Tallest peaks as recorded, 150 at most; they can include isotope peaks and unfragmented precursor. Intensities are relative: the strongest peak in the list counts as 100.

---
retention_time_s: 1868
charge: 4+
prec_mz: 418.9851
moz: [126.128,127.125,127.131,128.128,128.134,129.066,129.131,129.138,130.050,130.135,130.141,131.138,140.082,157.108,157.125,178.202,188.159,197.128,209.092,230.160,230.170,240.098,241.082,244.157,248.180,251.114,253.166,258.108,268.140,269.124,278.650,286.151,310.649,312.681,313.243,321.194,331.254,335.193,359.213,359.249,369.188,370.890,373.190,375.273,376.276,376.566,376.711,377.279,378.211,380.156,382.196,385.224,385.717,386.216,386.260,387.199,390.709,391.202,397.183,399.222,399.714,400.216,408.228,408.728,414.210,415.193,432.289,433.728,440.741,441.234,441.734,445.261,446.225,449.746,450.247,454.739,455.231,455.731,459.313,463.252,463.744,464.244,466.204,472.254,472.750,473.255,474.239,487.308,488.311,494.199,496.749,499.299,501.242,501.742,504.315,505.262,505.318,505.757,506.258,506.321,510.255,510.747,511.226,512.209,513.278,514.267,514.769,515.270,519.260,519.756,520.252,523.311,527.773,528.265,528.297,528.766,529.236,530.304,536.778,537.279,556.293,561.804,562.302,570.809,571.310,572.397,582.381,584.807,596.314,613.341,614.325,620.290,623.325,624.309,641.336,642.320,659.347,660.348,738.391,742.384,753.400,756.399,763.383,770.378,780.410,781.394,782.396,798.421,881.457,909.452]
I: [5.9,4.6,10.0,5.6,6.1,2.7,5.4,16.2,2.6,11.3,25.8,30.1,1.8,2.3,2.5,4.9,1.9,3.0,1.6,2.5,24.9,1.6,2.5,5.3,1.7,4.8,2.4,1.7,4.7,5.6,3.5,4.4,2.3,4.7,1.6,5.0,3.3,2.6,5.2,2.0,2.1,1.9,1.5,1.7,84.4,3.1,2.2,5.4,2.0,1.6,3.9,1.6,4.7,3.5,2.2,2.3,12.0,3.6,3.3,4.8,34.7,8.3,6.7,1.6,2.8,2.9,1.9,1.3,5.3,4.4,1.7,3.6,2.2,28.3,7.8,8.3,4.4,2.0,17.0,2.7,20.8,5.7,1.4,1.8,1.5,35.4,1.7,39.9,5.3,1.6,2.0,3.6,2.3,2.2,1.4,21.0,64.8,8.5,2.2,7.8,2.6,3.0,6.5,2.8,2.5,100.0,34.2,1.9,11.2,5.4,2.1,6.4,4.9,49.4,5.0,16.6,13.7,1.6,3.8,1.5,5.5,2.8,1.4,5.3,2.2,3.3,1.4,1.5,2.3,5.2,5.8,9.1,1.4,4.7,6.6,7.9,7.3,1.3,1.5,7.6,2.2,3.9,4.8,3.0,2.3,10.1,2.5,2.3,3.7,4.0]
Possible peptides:
* ERENLRQEIEK(tmt) | secure
Mods: a TMT 6/10/11-plex tag on K11 | Molecular formula: C67[13C]4H122N21[15N]O24 | Error: +0.4 ppm | Explained intensity: 55% | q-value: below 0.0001 | Measured neutral mass: 1671.911 Da | Order not shown by the fragments: E1-R2
Fragment matches: y(1) +K(tmt) (376.28); y(2) +E (505.32); y(2)++ (253.17); b(2) +ER (286.15); b(3) +E (415.19); b(4) +N (529.24); b(5) +L (642.32); b(6) +R (798.42); b(6)++ (399.71); b(7)++ +Q (463.74); b(8)++ +E (528.27); b(9)++ +I (584.81); y(1)-NH3 (359.25); y(2)-H2O (487.31); y(2)-H2O++ (244.16); b(2)-H2O (268.14); b(2)-NH3 (269.12); b(3)-H2O (397.18); b(4)-H2O (511.23); b(4)-NH3 (512.21); b(5)-H2O (624.31); b(6)-H2O (780.41); b(6)-NH3 (781.39); b(6)-H2O++ (390.71); b(6)-NH3++ (391.20); b(7)-NH3 (909.45); b(7)-H2O++ (454.74); b(7)-NH3++ (455.23); b(8)-H2O++ (519.26); a(3) (387.20); a(4) (501.24); a(5) (614.33); internal QE-H2O (240.10); internal QE (258.11); internal RQE (414.21); internal RENL (513.28); tag ion (230.17); tag reporter (126.13); tag reporter (127.13); tag reporter (127.13); tag reporter (128.13); tag reporter (128.13); tag reporter (129.13); tag reporter (129.14); tag reporter (130.14); tag reporter (130.14); tag reporter (131.14); y(1) isotope (377.28); b(6)++ isotope (400.22); b(7)-NH3++ isotope (455.73); b(7)++ isotope (464.24); y(2)-H2O isotope (488.31); y(2) isotope (506.32); b(8)++ isotope (528.77); b(6)-NH3 isotope (782.40)

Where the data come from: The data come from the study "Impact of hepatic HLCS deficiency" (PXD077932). Organism(s): Mus musculus. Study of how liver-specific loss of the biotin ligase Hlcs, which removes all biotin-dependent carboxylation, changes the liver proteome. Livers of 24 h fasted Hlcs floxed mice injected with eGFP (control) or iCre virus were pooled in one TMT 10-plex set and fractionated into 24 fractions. Digestion enzyme: trypsin. Fragmentation: HCD; instrument: Orbitrap Fusion Lumos.